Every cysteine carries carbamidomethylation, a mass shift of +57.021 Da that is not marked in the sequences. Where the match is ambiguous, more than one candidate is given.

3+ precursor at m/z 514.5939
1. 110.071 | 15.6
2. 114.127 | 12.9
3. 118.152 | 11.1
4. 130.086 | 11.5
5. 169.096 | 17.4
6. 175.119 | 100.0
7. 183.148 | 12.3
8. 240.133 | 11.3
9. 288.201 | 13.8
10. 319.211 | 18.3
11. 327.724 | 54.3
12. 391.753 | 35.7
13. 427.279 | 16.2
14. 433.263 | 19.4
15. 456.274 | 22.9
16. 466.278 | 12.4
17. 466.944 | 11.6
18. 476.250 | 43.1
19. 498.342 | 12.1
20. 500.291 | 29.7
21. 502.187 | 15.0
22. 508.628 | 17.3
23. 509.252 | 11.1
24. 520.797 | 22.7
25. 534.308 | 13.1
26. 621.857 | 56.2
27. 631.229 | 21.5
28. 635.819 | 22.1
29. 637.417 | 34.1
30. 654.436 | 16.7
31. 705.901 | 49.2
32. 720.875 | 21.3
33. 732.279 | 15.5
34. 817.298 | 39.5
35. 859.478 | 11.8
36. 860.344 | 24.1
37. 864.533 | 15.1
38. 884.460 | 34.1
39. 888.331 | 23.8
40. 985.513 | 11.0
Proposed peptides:
* DRDDEEGAPLLRR	0.99
PTMs: none; Precursor mass error: +0.3 ppm; Cleavages seen: 8 of 12; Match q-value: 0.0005; Protein: H(+)/Cl(-) exchange transporter 7 (Clcn7, O70496); Residues: 14-26; Species: Mus musculus; Measured neutral mass: 1540.760 Da; Stretches of unproven order: P9-R12
Ion assignments: y1 175.119, y5 654.436, y5(2+) 327.724, y7(2+) 391.753, y8(2+) 456.274, y9(2+) 520.797, y11(2+) 635.819, y12(3+) 476.250, b4 502.187, b5 631.229, b7 817.298, b8 888.331, y3-NH3 427.279, y5-NH3 637.417, y5-NH3(2+) 319.211, int(AP) 169.096

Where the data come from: The sample derives from Mus musculus. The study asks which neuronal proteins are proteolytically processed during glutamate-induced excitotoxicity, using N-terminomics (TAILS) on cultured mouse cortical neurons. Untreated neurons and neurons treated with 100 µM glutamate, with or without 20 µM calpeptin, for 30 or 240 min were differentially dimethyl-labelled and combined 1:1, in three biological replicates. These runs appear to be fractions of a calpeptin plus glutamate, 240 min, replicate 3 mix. RIPA lysates, acetone precipitation, reduction/alkylation, light/heavy formaldehyde dimethylation, 1:1 mixing, trypsin digestion, polyglycerol-aldehyde negative selection of N-terminal peptides (TAILS), SDB-RPS desalting, fractionation, LC-MS/MS on LTQ-Orbitrap. The sample: strain: C57BL/6; material: primary cortical neurons (embryonic, 7 days in vitro); medium: neurobasal medium with B27; extract: N-terminal peptide enrichment (TAILS); fraction: fraction 2. The sample was digested using trypsin. Spectra were acquired by HCD fragmentation; the instrument was LTQ Orbitrap.